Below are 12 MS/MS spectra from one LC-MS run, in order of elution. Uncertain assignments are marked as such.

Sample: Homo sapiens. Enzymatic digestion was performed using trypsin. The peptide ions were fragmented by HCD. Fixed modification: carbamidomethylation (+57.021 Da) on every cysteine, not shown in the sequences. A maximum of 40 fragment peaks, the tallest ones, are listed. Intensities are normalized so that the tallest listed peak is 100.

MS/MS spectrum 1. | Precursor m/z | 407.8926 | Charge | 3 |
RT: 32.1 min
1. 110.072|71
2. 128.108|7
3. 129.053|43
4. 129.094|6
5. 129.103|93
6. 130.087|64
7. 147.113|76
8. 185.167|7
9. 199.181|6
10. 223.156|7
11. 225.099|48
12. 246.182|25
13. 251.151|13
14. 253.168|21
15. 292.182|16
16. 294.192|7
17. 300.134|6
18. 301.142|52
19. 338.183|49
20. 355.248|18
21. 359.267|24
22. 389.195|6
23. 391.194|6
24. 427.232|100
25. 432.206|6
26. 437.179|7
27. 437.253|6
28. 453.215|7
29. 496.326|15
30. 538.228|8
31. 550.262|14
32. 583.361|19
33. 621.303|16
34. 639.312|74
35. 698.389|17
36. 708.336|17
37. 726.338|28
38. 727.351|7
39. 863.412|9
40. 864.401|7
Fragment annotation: 110.07 [Imm-H], 128.11 [a1], 129.10 [y1-H2O], 130.09 [y1-NH3], 147.11 [y1], 223.16 [HI-CO internal], 225.10 [SH internal], 246.18 [y2], 251.15 [HI internal], 292.18 [y5++], 294.19 [b2-H2O], 338.18 [SHI internal], 359.27 [y3], 427.23 [b3], 432.21 [b7++], 437.18 [PDSH internal], 437.25 [SHIV internal], 453.22 [DSHI internal], 496.33 [y4], 550.26 [PDSHI internal], 583.36 [y5], 621.30 [b5-H2O], 639.31 [b5], 698.39 [y6], 708.34 [b6-H2O], 726.34 [b6], 863.41 [b7]
Peptide candidates:
- [+42.0106]-LRDPDSHIVK: firm
Mods: acetylation on the N-terminus; Molecular formula: C53H88N16O17; Calculated monoisotopic mass: 1220.6513 Da; Bond coverage: 7 of 9; Precursor neutral mass: 1220.656 Da

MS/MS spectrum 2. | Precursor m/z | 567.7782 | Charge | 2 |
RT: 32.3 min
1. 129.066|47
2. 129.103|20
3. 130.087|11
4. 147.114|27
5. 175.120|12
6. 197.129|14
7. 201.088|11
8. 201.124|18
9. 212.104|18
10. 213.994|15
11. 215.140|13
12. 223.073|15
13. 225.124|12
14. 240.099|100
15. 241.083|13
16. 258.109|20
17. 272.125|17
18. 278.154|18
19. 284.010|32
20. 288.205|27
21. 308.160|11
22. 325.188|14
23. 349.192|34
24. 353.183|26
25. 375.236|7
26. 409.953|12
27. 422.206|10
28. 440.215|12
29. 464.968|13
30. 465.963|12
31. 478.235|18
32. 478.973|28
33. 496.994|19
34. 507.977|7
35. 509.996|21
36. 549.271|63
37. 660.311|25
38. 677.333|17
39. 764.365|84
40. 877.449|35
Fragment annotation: 129.10 [y1-H2O], 130.09 [y1-NH3], 147.11 [y1], 201.09 [AE internal], 201.12 [LS internal], 240.10 [b2-H2O], 241.08 [b2-NH3], 258.11 [b2], 272.13 [AEA internal], 278.15 [y2], 349.19 [y3], 353.18 [b3-H2O], 440.22 [b4-H2O], 478.24 [y4], 549.27 [y5], 660.31 [y6-NH3], 677.33 [y6], 764.37 [y7], 877.45 [y8]
Peptide candidates:
- EQLSQAEAMK: firm
Mods: none; Molecular formula: C46H79N13O18S; Calculated monoisotopic mass: 1133.5387 Da; Bond coverage: 8 of 9; Precursor neutral mass: 1133.542 Da

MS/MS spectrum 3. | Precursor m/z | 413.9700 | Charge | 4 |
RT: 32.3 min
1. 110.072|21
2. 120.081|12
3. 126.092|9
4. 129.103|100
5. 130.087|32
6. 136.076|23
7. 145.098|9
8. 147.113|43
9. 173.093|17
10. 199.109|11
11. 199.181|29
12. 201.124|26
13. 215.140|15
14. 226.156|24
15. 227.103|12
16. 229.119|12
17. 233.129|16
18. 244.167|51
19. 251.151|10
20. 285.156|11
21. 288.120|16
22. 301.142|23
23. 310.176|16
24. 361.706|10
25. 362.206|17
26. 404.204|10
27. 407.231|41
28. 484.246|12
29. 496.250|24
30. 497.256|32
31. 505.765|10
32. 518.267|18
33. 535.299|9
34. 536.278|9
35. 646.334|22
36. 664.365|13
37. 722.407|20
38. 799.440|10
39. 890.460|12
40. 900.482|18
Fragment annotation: 110.07 [Imm-H], 129.10 [y1-H2O], 130.09 [y1-NH3], 136.08 [Imm-Y], 147.11 [y1], 310.18 [y2], 407.23 [y3], 518.27 [y4-H2O], 536.28 [y4], 664.37 [y5], 890.46 [y7]
Peptide candidates:
- [+42.0106]-VELHKNPEKEPYK: good
Mods: acetylation on the N-terminus; Molecular formula: C75H117N19O23; Calculated monoisotopic mass: 1651.8570 Da; Bond coverage: 6 of 12; Precursor neutral mass: 1651.851 Da

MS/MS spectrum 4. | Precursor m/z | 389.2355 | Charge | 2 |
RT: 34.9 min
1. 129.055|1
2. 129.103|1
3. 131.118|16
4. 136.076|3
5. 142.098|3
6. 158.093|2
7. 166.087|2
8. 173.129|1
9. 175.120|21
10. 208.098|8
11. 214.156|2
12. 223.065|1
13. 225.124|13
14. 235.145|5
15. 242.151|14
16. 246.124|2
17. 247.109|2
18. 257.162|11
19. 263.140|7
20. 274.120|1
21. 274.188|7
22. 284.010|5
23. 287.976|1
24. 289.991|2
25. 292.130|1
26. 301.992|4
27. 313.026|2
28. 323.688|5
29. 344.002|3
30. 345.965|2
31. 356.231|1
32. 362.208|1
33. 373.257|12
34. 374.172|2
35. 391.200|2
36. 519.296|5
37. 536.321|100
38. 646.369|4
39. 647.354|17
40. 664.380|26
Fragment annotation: 136.08 [Imm-Y], 158.09 [y1-NH3], 175.12 [y1], 214.16 [a2], 225.12 [b2-NH3], 235.15 [YV-CO internal], 242.15 [b2], 257.16 [y2-NH3], 263.14 [YV internal], 274.19 [y2], 292.13 [QY internal], 356.23 [y3-NH3], 362.21 [YVV internal], 373.26 [y3], 391.20 [QYV internal], 519.30 [y4-NH3], 536.32 [y4], 647.35 [y5-NH3], 664.38 [y5]
Peptide candidates:
- IQYVVR: firm
Mods: none; Molecular formula: C36H60N10O9; Calculated monoisotopic mass: 776.4545 Da; Bond coverage: 5 of 5; Precursor neutral mass: 776.456 Da

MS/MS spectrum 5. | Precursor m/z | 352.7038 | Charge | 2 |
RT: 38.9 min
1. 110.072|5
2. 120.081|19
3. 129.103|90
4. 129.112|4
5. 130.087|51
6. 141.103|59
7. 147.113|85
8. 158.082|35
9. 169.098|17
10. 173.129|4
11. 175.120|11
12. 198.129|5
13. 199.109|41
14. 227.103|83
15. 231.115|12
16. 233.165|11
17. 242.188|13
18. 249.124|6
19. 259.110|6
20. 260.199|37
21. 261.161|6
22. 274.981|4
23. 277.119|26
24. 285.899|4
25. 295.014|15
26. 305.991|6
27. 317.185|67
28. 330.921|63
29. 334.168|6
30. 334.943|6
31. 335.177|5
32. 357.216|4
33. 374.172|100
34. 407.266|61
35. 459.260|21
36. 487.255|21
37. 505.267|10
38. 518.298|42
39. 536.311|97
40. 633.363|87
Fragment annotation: 120.08 [Imm-F], 129.10 [y1-H2O], 130.09 [y1-NH3], 141.10 [a2], 147.11 [y1], 169.10 [b2], 199.11 [PE-CO internal], 227.10 [PE internal], 233.17 [FL-CO internal], 242.19 [y2-H2O], 249.12 [EF-CO internal], 259.11 [EF-H2O internal], 260.20 [y2], 261.16 [FL internal], 277.12 [EF internal], 317.19 [y5++], 374.17 [PEF internal], 407.27 [y3], 487.26 [PEFL internal], 518.30 [y4-H2O], 536.31 [y4], 633.36 [y5]
Peptide candidates:
- APEFLK: firm
Mods: none; Molecular formula: C34H53N7O9; Calculated monoisotopic mass: 703.3905 Da; Bond coverage: 5 of 5; Precursor neutral mass: 703.393 Da

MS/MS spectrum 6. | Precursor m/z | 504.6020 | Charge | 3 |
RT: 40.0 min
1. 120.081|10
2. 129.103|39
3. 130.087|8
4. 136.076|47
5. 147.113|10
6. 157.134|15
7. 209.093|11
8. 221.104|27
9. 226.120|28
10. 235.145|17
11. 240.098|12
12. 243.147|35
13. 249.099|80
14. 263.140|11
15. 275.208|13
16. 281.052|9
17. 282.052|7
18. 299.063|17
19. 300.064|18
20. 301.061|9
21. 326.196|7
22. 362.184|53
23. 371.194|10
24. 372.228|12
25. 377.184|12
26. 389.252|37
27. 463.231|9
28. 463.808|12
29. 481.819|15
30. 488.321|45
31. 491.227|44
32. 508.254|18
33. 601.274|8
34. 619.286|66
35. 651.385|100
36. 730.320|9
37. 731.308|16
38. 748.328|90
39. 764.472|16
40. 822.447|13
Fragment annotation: 129.10 [y1-H2O], 130.09 [y1-NH3], 136.08 [Imm-Y], 147.11 [y1], 221.10 [a2], 235.15 [YV-CO internal], 243.15 [NK internal], 249.10 [b2], 263.14 [YV internal], 275.21 [y2], 326.20 [y5++], 362.18 [b3], 371.19 [LEQ internal], 372.23 [y3-NH3], 377.18 [YVN internal], 389.25 [y3], 463.23 [a4], 488.32 [y4], 491.23 [b4], 508.25 [HLEQ internal], 601.27 [b5-H2O], 619.29 [b5], 651.39 [y5], 730.32 [b6-H2O], 731.31 [b6-NH3], 748.33 [b6], 764.47 [y6]
Peptide candidates:
- [-17.0265]-QHLEQEIYVNKK: firm
Mods: cyclisation to pyroglutamate on the N-terminus; Molecular formula: C68H106N18O21; Calculated monoisotopic mass: 1510.7780 Da; Bond coverage: 10 of 11; Precursor neutral mass: 1510.784 Da

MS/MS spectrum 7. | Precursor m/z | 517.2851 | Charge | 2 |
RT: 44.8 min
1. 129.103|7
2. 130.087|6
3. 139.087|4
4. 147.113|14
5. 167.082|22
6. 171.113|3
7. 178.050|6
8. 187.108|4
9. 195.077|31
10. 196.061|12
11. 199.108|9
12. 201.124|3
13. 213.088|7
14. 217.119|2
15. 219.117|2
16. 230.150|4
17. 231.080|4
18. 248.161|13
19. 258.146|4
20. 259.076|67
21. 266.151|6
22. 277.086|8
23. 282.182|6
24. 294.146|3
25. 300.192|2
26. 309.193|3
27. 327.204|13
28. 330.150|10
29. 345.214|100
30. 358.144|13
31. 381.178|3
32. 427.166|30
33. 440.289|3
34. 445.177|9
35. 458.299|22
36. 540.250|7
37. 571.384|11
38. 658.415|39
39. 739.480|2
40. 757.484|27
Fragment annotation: 129.10 [y1-H2O], 130.09 [y1-NH3], 147.11 [y1], 171.11 [PT-CO internal], 187.11 [VS internal], 199.11 [PT internal], 201.12 [SL internal], 213.09 [b2-CH4SO], 230.15 [y2-H2O], 248.16 [y2], 259.08 [b2-H2O], 277.09 [b2], 282.18 [VSL-H2O internal], 300.19 [VSL internal], 327.20 [y3-H2O], 345.21 [y3], 358.14 [b3-H2O], 440.29 [y4-H2O], 445.18 [b4-H2O], 458.30 [y4], 571.38 [y5], 658.42 [y6], 739.48 [y7-H2O], 757.48 [y7]
Peptide candidates:
- EM[+15.9949]VSLLPTK: firm
Mods: oxidation on M2; Molecular formula: C45H80N10O15S; Calculated monoisotopic mass: 1032.5525 Da; Bond coverage: 7 of 8; Precursor neutral mass: 1032.556 Da

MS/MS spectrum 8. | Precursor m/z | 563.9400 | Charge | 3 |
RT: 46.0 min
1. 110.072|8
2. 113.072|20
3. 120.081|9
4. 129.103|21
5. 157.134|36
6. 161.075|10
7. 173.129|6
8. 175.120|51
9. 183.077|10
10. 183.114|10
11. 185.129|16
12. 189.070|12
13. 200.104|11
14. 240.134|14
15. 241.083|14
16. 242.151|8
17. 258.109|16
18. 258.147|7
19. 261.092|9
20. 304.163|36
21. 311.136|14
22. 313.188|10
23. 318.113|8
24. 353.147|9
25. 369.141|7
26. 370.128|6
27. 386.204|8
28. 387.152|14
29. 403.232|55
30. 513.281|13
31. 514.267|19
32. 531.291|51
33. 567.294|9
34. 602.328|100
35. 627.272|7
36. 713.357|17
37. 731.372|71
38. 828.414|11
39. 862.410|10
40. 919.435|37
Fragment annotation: 157.13 [a2], 161.08 [GM-CO internal], 175.12 [y1], 185.13 [b2], 189.07 [GM internal], 200.10 [AQ internal], 240.13 [SLG-H2O internal], 242.15 [LQ internal], 258.11 [QE internal], 258.15 [SLG internal], 261.09 [ME internal], 304.16 [y2], 313.19 [b3], 318.11 [GME internal], 369.14 [QEE-H2O internal], 386.20 [y3-NH3], 387.15 [QEE internal], 403.23 [y3], 513.28 [y4-H2O], 514.27 [y4-NH3], 531.29 [y4], 602.33 [y5], 713.36 [y6-H2O], 731.37 [y6], 828.41 [b8], 862.41 [y7], 919.44 [y8]
Peptide candidates:
- ALQEESLGMEAQVER: good
Mods: none; Molecular formula: C69H116N20O27S; Calculated monoisotopic mass: 1688.8039 Da; Bond coverage: 10 of 14; Precursor neutral mass: 1688.798 Da

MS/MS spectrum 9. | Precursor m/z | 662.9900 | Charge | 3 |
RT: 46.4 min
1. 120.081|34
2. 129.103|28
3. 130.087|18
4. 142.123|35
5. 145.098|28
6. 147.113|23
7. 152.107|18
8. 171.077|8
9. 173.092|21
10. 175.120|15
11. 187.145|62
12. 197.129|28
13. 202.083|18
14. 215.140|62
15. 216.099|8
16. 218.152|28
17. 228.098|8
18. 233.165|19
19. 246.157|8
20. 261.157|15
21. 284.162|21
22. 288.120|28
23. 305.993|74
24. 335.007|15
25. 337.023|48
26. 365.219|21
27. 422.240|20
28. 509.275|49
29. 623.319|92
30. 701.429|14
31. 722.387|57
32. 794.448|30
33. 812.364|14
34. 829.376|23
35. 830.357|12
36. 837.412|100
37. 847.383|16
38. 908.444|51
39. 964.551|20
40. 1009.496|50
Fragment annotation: 120.08 [Imm-F], 129.10 [y1-H2O], 130.09 [y1-NH3], 145.10 [TA-CO internal], 147.11 [y1], 173.09 [TA internal], 187.15 [a2], 197.13 [b2-H2O], 202.08 [SN internal], 215.14 [b2], 218.15 [y2], 284.16 [b3-H2O], 288.12 [TAD internal], 365.22 [y3], 422.24 [y4], 509.28 [y5], 623.32 [y6], 722.39 [y7], 837.41 [y8], 847.38 [b9-H2O], 908.44 [y9], 1009.50 [y10]
Peptide candidates:
- LTSSTSNSSLTADVNSGFAK: good
Mods: none; Molecular formula: C82H135N23O34; Calculated monoisotopic mass: 1985.9542 Da; Bond coverage: 11 of 19; Precursor neutral mass: 1985.948 Da

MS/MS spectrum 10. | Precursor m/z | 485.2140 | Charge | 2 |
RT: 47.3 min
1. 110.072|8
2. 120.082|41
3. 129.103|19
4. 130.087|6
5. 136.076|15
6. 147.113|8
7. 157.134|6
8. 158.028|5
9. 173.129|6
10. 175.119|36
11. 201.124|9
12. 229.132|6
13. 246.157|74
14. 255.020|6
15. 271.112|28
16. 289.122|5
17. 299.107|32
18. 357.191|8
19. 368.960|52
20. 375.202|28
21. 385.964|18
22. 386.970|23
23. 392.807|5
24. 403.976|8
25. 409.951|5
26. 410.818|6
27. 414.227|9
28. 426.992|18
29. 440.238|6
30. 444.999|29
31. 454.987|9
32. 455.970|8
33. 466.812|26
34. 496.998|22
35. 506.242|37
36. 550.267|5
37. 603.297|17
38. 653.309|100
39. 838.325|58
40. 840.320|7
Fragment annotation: 120.08 [Imm-F], 129.10 [a1], 175.12 [y1], 229.13 [y2-NH3], 246.16 [y2], 357.19 [y3-H2O], 375.20 [y3], 506.24 [y4], 653.31 [y5]
Peptide candidates:
- [+43.0058]-LCFMEAR: good
Mods: carbamylation on the N-terminus; Molecular formula: C40H64N12O12S2; Calculated monoisotopic mass: 968.4208 Da; Bond coverage: 5 of 6; Precursor neutral mass: 968.413 Da

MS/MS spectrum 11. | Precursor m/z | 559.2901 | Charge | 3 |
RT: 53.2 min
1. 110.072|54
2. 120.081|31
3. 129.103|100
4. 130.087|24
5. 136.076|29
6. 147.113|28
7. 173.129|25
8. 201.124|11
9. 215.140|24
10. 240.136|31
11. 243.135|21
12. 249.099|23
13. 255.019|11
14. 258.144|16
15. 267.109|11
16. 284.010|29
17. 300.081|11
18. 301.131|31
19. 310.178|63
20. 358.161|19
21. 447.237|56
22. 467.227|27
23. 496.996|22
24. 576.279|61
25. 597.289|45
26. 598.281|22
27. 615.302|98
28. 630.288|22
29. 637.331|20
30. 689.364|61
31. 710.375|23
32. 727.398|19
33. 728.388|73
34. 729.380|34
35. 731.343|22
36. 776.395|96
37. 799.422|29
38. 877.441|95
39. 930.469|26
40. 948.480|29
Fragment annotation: 110.07 [Imm-H], 129.10 [y1-H2O], 130.09 [y1-NH3], 136.08 [Imm-Y], 147.11 [y1], 173.13 [SL-CO internal], 201.12 [SL internal], 215.14 [EL-CO internal], 240.14 [b2-H2O], 243.14 [EL internal], 249.10 [EH-H2O internal], 258.14 [b2], 267.11 [EH internal], 301.13 [HY internal], 310.18 [y2], 358.16 [LEN[+0.9840] internal], 447.24 [y3], 467.23 [SLEH internal], 576.28 [y4], 597.29 [b5-H2O], 615.30 [b5], 689.36 [y5], 710.38 [b6-H2O], 728.39 [b6], 776.40 [y6], 799.42 [b7], 877.44 [y7], 930.47 [y8-H2O], 948.48 [y8]
Peptide candidates:
- KELEN[+0.9840]LATSLEHYK: firm
Mods: deamidation on N5; Molecular formula: C74H118N18O26; Calculated monoisotopic mass: 1674.8465 Da; Bond coverage: 10 of 13; Precursor neutral mass: 1674.848 Da

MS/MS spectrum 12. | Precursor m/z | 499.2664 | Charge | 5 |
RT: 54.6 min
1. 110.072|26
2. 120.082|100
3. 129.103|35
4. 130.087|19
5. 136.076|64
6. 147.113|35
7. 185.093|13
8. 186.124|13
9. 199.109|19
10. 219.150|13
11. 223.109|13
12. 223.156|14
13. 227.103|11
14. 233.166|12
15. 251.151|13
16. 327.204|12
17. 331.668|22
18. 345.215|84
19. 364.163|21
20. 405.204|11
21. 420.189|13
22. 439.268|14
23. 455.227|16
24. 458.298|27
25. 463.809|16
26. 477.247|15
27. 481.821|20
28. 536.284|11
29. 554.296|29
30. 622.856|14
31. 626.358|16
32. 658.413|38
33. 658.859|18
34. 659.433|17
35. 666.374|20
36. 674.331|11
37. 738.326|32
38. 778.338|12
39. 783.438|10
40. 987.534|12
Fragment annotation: 110.07 [Imm-H], 120.08 [Imm-F], 129.10 [y1-H2O], 130.09 [y1-NH3], 147.11 [y1], 185.09 [a2], 364.16 [PEH internal], 439.27 [PNKV internal], 455.23 [b4], 477.25 [PEHI internal], 536.28 [b5-H2O], 554.30 [b5], 783.44 [y14++]
Peptide candidates:
- DPNKVFPEHIGEDVLRPAM[+15.9949]LAK: tentative
Precursor neutral mass: 2491.296 Da